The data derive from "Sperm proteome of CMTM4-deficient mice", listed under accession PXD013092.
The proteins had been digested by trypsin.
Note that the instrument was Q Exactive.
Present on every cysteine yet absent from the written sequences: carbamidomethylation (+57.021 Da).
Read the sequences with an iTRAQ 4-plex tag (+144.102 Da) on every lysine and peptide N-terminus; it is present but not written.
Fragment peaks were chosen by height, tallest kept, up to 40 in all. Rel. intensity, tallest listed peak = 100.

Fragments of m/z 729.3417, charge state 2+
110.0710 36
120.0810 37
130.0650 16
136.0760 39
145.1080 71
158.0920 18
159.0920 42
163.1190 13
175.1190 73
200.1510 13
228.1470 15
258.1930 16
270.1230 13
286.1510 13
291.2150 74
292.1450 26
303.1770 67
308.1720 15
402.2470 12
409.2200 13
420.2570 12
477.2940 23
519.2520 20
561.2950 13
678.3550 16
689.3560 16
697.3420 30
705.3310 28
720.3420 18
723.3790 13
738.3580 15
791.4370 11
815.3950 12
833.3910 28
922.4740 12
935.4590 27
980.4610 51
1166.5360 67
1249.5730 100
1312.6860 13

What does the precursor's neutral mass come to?
The m/z less the proton mass (1.00728), all multiplied by 2, is 1456.669 Da.

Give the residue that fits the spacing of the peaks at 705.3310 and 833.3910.
Observed 128.0600, residue mass 128.0586, matched to glutamine (Q).

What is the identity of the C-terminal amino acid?
Arginine, symbol R.

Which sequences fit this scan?
M[Oxidation]WFQWSEQR
Conf.: almost certain

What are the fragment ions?
120.0810 -> immonium F, 145.1080 -> cleaved tag, 158.0920 -> y_1-NH3, 159.0920 -> immonium W, 175.1190 -> y_1, 286.1510 -> y_2-NH3, 292.1450 -> b_1, 303.1770 -> y_2, 519.2520 -> y_4, 561.2950 -> b_3-CH4SO, 689.3560 -> b_4-CH4SO, 697.3420 -> precursor-CH4SO++, 705.3310 -> y_5, 720.3420 -> precursor-H2O++, 833.3910 -> y_6, 980.4610 -> y_7, 1166.5360 -> y_8

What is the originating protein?
Surfeit locus protein 4 (Surf4, Q64310), residues 44 to 52.

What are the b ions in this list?
b1.